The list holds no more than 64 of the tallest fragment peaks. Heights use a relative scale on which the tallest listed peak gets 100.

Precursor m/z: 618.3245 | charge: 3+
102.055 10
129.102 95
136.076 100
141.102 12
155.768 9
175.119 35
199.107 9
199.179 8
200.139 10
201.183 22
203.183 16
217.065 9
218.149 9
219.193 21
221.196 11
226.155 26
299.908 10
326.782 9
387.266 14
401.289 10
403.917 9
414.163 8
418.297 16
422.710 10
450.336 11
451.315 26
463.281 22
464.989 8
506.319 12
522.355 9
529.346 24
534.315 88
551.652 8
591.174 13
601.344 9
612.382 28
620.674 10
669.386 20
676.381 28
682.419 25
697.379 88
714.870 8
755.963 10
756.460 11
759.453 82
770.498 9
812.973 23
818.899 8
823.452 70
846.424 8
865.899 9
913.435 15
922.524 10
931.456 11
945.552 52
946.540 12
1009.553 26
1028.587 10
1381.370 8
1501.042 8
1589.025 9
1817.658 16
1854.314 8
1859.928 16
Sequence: [+304.2054]-GTAYM[+15.9949]SVFM[+15.9949]QIIR [secure]
PTMs: an iTRAQ 8-plex tag on the N-terminus, oxidation on M5 and oxidation on M9 | Formula: C75[13C]7H133N20[15N]O23S2 | Precursor error: -0.7 ppm | Intensity explained: 54% | Observed mass: 1851.952 Da | Order not fixed by the main ion series: G1-T2
Fragment annotation: 175.119 (y1); 401.289 (y3); 529.346 (y4); 676.381 (y5); 823.452 (y6); 922.524 (y7); 1009.553 (y8); 463.281 (b2); 534.315 (b3); 697.379 (b4); 931.456 (b6); 612.382 (y5-CH4SO); 759.453 (y6-CH4SO); 945.552 (y8-CH4SO); 913.435 (b6-H2O); 506.319 (a3); 669.386 (a4); 136.076 (imm(Y)); 946.540 (y8-CH4SO M+1)

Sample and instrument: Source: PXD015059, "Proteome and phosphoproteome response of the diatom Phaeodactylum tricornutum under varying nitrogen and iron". The material is from Phaeodactylum tricornutum. Sample conditions: material: cells; fraction: fraction 2. Instrument = LTQ Orbitrap Velos.